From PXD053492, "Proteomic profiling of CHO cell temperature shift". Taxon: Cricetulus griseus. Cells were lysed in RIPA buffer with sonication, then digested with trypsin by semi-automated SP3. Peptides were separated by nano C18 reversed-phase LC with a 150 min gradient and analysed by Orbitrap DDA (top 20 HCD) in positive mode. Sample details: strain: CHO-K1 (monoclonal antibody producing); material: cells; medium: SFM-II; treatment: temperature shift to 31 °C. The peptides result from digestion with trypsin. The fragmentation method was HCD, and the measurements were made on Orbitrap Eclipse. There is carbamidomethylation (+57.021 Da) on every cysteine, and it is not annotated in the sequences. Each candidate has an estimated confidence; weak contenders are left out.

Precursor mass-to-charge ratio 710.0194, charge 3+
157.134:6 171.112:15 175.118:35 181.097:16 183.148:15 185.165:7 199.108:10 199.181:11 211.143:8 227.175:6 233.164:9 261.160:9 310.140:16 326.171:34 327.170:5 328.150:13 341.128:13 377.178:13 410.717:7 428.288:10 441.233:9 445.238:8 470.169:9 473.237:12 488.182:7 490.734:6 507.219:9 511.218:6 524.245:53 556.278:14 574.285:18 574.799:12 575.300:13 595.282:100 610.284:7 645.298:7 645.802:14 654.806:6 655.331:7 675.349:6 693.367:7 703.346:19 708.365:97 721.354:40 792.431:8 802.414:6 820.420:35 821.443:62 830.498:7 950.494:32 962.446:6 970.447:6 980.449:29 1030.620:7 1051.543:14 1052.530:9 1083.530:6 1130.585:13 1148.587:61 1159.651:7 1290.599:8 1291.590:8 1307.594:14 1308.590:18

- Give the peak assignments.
  595.28 (y5), 708.37 (y6), 821.44 (y7), 1148.59 (y10), 524.25 (y4), 721.35 (b6), 175.12 (y1), 820.42 (b7), 326.17 (b3), 950.49 (y8), 980.45 (b8), 703.35 (b6-H2O), 1308.59 (b11 isotope), 574.29 (b5), 181.10 (PT-H2O internal), 310.14 (PTE-H2O internal), 171.11 (PT-CO internal), 183.15 (a2), 556.28 (b5-H2O), 1051.54 (y9), 1307.59 (b11), 645.80 (y11-H2O++), 1130.59 (y10-H2O), 377.18 (y3), 575.30 (y10++ isotope), 328.15 (PTE internal), 473.24 (b4), 574.80 (y10++), 199.18 (II-CO internal), 199.11 (PT internal), 441.23 (PTEI internal), 507.22 (y4-NH3), 1291.59 (y11-NH3), 1290.60 (y11-H2O), 211.14 (b2), 792.43 (a7), 488.18 (CPTE internal), 654.81 (y11++), 962.45 (b8-H2O), 511.22 (DFTF internal), 802.41 (b7-H2O), 227.18 (II internal)

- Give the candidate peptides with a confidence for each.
  1. PLDFTFVCPTEIIAFSDR, probability 0.99

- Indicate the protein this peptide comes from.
  Peroxiredoxin-1 (PRDX1, Q9JKY1), residues 45 to 62 (not unique: other genes encoding it, 4).

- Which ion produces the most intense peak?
  The ion y5 accounts for m/z 595.282: the last 5 residues (AFSDR), charge 1+.

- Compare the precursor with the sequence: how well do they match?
  The calculated m/z is 710.0188, so the error is +0.8 ppm.